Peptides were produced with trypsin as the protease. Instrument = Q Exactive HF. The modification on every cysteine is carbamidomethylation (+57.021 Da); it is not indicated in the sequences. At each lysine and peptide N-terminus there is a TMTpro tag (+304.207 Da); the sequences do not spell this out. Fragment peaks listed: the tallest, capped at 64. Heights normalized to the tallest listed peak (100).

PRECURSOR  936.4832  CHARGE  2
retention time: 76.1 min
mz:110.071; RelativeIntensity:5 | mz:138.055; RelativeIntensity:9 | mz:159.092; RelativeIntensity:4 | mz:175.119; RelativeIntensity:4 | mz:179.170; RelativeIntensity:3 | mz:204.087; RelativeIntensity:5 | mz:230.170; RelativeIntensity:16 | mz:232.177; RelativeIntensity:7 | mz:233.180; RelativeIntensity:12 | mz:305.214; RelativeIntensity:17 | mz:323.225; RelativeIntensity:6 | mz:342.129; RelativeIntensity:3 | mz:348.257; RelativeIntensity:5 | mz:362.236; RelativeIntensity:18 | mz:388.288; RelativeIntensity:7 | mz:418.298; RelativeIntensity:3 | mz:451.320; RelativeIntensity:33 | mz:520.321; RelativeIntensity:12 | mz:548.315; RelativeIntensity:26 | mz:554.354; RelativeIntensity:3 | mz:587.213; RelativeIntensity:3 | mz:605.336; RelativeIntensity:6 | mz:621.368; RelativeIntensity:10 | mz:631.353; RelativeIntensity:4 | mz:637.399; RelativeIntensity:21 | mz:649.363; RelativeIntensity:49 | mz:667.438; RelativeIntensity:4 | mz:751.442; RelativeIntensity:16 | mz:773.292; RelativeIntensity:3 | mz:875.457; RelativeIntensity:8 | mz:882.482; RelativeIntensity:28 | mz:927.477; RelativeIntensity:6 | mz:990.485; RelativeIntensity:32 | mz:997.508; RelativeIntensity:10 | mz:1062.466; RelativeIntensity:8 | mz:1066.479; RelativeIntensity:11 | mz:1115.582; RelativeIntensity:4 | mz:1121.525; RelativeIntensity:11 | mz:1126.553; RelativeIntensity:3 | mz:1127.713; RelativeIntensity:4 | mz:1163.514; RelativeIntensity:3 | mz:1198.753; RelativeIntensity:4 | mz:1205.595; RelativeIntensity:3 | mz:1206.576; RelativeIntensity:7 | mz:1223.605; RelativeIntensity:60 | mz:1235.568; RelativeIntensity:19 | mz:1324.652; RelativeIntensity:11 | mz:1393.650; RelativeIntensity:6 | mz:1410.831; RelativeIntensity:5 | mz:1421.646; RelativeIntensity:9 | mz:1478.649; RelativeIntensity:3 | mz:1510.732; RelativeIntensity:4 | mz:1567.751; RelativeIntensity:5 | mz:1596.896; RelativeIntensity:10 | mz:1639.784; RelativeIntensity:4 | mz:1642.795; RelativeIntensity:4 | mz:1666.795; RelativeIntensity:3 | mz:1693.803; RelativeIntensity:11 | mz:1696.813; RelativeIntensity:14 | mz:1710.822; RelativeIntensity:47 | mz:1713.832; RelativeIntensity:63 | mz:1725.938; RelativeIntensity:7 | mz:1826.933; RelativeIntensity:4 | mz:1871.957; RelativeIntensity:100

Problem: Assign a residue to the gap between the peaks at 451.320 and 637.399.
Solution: The difference is 186.079, which corresponds to tryptophan (W), residue mass 186.079.

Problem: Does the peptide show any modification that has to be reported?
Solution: The answer is no.

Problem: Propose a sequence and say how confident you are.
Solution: GWTPEDMNWK
Assignment confidence: 99%

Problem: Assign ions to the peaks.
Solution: y1+ (451.320), y2+ (637.399), y3+ (751.442), y4+ (882.482), y5+ (997.508), y6+ (1126.553), y7+ (1223.605), y8+ (1324.652), y9+ (1510.732), b1+ (362.236), b2+ (548.315), b3+ (649.363), b5+ (875.457), b6+ (990.485), b7+ (1121.525), b8+ (1235.568), b9+ (1421.646), y7-H2O+ (1205.595), y7-NH3+ (1206.576), b3-H2O+ (631.353), a2+ (520.321), a3+ (621.368), a9+ (1393.650), p-H2O++ (927.477), p+ (1871.957), internal-PED (342.129), internal-PEDMN (587.213), internal-PEDMNW (773.292), imm W (159.092), tag ion (305.214)

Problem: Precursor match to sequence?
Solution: The computed m/z is 936.4839; the error is therefore -0.8 ppm.